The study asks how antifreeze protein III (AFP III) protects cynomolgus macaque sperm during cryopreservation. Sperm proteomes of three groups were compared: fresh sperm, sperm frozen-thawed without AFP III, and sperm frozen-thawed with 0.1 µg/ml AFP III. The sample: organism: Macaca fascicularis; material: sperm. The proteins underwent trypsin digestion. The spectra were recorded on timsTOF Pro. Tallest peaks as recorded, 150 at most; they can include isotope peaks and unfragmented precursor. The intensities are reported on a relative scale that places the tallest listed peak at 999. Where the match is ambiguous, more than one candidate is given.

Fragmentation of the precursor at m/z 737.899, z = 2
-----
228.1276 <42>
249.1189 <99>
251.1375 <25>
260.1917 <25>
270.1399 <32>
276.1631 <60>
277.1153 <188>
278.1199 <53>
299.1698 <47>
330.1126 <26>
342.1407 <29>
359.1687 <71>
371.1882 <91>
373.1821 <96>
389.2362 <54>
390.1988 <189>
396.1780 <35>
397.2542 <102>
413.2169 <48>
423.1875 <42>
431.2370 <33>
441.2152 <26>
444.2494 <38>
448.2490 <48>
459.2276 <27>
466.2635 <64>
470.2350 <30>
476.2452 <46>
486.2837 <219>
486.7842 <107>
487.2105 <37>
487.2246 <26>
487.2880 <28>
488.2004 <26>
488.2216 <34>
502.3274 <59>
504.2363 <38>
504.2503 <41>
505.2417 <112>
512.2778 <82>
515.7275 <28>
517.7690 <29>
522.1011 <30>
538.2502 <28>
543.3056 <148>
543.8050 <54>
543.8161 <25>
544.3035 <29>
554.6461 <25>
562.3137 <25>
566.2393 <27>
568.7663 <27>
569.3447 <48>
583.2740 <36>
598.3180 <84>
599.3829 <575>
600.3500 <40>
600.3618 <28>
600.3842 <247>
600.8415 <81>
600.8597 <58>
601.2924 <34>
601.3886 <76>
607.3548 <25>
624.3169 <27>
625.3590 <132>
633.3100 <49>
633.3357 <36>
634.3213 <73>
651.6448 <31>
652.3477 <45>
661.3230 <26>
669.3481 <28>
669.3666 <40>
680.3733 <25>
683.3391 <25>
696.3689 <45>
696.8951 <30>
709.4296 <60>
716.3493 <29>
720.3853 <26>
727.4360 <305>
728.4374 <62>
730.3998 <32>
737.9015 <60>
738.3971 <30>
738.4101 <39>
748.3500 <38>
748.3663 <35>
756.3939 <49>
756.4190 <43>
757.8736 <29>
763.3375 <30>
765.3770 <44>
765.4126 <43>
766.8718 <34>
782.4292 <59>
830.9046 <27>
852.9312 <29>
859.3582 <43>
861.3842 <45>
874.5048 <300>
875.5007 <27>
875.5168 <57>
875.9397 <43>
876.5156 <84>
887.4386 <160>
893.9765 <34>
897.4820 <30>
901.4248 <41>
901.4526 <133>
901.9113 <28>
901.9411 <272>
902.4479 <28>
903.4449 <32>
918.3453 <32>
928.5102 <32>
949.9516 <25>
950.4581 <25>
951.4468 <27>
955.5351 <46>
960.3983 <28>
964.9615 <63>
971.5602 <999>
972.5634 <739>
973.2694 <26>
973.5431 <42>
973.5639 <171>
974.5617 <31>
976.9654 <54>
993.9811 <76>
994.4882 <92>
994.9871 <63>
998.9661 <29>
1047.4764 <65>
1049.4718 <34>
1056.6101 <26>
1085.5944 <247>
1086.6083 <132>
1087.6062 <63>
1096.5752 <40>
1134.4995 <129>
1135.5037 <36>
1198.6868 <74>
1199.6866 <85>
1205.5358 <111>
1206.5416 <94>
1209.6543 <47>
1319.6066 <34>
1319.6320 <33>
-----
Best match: FEINPFQPLITR (prob. 99%)
Mods: none; Elemental formula: C70H107N17O18; Bonds covered: 8 of 11; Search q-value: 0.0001; Observed mass: 1473.783 Da; Specificity: one end was not made by the enzyme; Stretches of unproven order: F1-E2, T11-R12
Explained peaks: 971.56 is y8, 972.56 is y8 13C, 599.38 is y5, 727.44 is y6, 874.50 is y7, 600.38 is y5 13C, 1085.59 is y9, 486.28 is y8++, 390.20 is b3, 277.12 is b2, 973.56 is y8 13C2, 543.31 is y9++, 486.78 is y8++ 13C, 249.12 is a2, 373.18 is internal-PFQ, 1199.69 is y10 13C, 1198.69 is y10, 359.17 is internal-NPF, 728.44 is y6 13C, 276.16 is y2, 709.43 is y6-H2O, 737.90 is precursor++, 502.33 is y4, 543.81 is y9++ 13C, 278.12 is b2 13C, 476.25 is a4, 504.25 is b4, 487.21 is b4-NH3, 583.27 is b5-H2O, 748.37 is b6, 601.29 is b5, 974.56 is y8 13C3, 738.40 is precursor++ 13C, 470.24 is internal-PFQP, 544.30 is y9++ 13C2, 487.29 is y8++ 13C2, 875.50 is y7 13C, 487.22 is internal-NPFQ